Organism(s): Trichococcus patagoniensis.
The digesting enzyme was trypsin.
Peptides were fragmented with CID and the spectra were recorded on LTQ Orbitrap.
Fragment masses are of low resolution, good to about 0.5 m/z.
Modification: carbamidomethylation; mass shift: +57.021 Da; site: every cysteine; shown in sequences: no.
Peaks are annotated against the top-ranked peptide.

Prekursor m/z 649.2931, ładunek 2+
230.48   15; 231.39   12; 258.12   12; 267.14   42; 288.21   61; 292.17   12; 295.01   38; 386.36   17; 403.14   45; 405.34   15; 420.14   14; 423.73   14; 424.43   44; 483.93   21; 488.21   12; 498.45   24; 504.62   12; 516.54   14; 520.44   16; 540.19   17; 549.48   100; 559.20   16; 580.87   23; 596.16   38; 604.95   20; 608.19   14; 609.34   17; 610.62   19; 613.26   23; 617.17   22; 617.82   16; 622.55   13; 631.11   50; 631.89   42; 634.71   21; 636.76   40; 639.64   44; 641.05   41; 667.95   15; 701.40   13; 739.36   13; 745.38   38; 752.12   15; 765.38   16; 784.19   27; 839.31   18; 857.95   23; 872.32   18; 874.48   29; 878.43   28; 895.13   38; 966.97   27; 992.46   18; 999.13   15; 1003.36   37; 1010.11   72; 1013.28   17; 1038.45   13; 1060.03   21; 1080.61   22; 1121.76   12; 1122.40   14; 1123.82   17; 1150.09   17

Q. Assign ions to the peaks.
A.
* 288.21 = y2 +IR
* 403.14 = y3 +D
* 745.38 = y6 +DNL
* 874.48 = y7 +E
* 1003.36 = y8 +E
* 295.01 = b2 +M(ox)F
* 667.95 = b5 +EED
* 895.13 = b7 +NL
* 1010.11 = b8 +D
* 613.26 = y5-17
* 267.14 = a2
* 641.05 = precursor-17^2+

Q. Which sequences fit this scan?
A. M(ox)FEEDNLDIR, probability 0.99

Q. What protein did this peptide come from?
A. UPF0210 protein C8U37_111108 (C8U37_111108, A0A2T5IJL5), residues 13 to 22.

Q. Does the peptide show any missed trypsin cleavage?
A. Count: 0.

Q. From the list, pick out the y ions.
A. y2, y3, y6, y7 and y8.